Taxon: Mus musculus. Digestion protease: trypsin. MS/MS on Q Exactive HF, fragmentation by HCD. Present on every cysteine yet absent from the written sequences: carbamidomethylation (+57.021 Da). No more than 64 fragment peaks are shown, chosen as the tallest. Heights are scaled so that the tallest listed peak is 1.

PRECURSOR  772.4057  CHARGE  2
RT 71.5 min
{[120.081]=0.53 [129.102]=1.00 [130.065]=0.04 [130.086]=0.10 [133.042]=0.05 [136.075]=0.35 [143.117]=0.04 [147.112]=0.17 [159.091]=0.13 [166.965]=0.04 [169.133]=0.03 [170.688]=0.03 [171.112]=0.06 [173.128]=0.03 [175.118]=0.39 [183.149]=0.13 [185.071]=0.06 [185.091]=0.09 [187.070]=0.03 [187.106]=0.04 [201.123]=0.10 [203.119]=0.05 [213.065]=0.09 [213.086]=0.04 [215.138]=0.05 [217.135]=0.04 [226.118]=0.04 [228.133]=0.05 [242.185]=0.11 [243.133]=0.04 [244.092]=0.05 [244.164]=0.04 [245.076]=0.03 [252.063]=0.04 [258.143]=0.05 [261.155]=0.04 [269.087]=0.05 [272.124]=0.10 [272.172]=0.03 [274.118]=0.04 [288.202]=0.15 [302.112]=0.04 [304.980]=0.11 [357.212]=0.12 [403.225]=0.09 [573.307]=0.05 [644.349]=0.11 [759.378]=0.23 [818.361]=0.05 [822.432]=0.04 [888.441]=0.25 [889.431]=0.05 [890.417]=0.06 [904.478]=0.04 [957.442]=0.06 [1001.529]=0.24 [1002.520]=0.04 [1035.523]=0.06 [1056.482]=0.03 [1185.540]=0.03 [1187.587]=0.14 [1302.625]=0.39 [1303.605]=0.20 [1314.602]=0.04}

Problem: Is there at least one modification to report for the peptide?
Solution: None to report.

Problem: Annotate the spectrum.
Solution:
y1 +R 175.118
y3 +ID 403.225
y7 888.441
y8 +I 1001.529
y9 +W 1187.587
y10 +D 1302.625
b2 +LK 242.185
b3 +D 357.212
imm(W) 159.091

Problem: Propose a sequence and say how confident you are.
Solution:
1. LKDWIENLEIDR (0.99)

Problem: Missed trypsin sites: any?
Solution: 1 (after K2).

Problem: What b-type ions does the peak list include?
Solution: b2 and b3.

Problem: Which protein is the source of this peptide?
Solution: Cholesterol transporter ABCA5 (Abca5, Q8K448), residues 1534 to 1545.